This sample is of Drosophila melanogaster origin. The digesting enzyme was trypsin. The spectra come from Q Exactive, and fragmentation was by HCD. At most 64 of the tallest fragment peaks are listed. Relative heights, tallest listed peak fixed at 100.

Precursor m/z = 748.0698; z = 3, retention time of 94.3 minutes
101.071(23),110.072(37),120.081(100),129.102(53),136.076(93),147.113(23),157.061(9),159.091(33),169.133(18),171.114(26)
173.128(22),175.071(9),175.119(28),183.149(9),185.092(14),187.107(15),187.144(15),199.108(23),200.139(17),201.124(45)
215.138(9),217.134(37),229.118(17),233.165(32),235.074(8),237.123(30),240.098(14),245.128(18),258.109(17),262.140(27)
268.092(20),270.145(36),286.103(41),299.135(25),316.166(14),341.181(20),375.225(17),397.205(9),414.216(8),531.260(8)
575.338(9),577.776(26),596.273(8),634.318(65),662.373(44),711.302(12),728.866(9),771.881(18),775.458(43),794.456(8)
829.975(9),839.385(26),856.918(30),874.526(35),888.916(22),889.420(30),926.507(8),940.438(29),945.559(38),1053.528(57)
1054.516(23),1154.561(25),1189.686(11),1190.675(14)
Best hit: LSSAPTPTPSNPFAVLSSLIDK
How sure: 90%
PTMs: none
Formula: C101H164N24O33
Backbone bonds with an ion: 10 of 21
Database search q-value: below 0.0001
Observed mass: 2241.188 Da
Ions assigned:
m/z 147.113: y1
m/z 262.140: y2
m/z 375.225: y3
m/z 575.338: y5
m/z 662.373: y6
m/z 775.458: y7
m/z 874.526: y8
m/z 945.559: y9
m/z 1189.686: y11
m/z 201.124: b2
m/z 1053.528: b11
m/z 129.102: y1-H2O
m/z 270.145: b3-H2O
m/z 341.181: b4-H2O
m/z 173.128: a2
m/z 299.135: internal PSN
m/z 316.166: internal PFA
m/z 120.081: immonium F